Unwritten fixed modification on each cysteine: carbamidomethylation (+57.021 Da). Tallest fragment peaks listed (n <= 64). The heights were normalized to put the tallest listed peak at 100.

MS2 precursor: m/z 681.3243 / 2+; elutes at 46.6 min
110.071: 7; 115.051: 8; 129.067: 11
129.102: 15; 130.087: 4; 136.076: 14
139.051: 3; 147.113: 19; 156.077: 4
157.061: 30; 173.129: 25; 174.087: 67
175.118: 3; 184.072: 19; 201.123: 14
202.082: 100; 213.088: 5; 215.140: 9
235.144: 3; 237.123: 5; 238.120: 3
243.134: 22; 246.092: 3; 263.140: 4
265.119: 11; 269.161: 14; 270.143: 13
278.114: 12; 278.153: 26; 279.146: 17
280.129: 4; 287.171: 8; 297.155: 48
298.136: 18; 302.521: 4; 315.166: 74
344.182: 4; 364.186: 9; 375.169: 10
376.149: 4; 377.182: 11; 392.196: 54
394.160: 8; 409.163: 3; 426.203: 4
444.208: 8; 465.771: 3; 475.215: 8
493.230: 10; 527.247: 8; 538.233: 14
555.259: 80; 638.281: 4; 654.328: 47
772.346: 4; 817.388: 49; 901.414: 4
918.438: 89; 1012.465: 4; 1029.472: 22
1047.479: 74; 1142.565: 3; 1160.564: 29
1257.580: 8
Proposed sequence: NSLETYVYNMK
Chance of being right: 0.99
Also possible: none found
Modifications: none
Molecular formula: C60H92N14O20S
Share of listed intensity explained: 87%
Bonds covered: 9 of 10
Neutral mass: 1360.634 Da
Ion assignments:
- y1-H2O, 129.102
- y1-NH3, 130.087
- imm(Y), 136.076
- y1, 147.113
- internal SL-CO, 173.129
- a2, 174.087
- b2-H2O, 184.072
- internal SL, 201.123
- b2, 202.082
- internal LE-CO, 215.140
- internal YV-CO, 235.144
- internal TY-CO, 237.123
- internal LE, 243.134
- internal NM, 246.092
- internal YV, 263.140
- internal TY, 265.119
- internal YN, 278.114
- y2, 278.153
- a3, 287.171
- b3-H2O, 297.155
- b3-NH3, 298.136
- b3, 315.166
- internal LET, 344.182
- internal TYV, 364.186
- y3-NH3, 375.169
- internal ETY-H2O, 376.149
- internal VYN, 377.182
- y3, 392.196
- internal ETY, 394.160
- internal YVY, 426.203
- b4, 444.208
- internal ETYV, 493.230
- b5-H2O, 527.247
- y4-NH3, 538.233
- y4, 555.259
- y5, 654.328
- y6, 817.388
- y7-NH3, 901.414
- y7, 918.438
- y8-H2O, 1029.472
- y8, 1047.479
- y9, 1160.564

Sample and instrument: Peptides were produced with trypsin as the protease. Note that the instrument was Q Exactive HF.